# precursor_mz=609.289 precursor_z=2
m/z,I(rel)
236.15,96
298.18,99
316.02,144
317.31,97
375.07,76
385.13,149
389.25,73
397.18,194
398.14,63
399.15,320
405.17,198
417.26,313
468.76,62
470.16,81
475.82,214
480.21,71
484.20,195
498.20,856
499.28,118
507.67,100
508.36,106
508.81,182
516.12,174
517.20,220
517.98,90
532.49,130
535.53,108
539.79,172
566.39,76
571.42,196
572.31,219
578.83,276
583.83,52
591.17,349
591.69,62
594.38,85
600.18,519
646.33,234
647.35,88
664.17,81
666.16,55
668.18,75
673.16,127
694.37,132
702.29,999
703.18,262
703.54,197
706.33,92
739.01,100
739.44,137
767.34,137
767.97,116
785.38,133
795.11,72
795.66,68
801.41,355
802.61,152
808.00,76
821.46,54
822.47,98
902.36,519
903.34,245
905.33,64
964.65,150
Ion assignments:
397.18 → y3
484.20 → y4
702.29 → y6
801.41 → y7
902.36 → y8
508.36 → y9^2
316.02 → b3
417.26 → b4
516.12 → b5
821.46 → b8
298.18 → b3-18
399.15 → b4-18
498.20 → b5-18
389.25 → a4
706.33 → a7
600.18 → prec-18^2
398.14 → y3+i
499.28 → b5-18+i
703.18 → y6+i
802.61 → y7+i
903.34 → y8+i
Candidates, best first:
1. SDITVMSSSYK (confidence 99%)
Mods: none | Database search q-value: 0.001

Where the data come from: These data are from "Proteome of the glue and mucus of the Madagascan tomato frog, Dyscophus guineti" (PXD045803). Source species: Dyscophus guineti. The sample: time: adult. Protease: trypsin. Source instrument: Q Exactive. The fragment scans are low resolution (about ±0.5 m/z).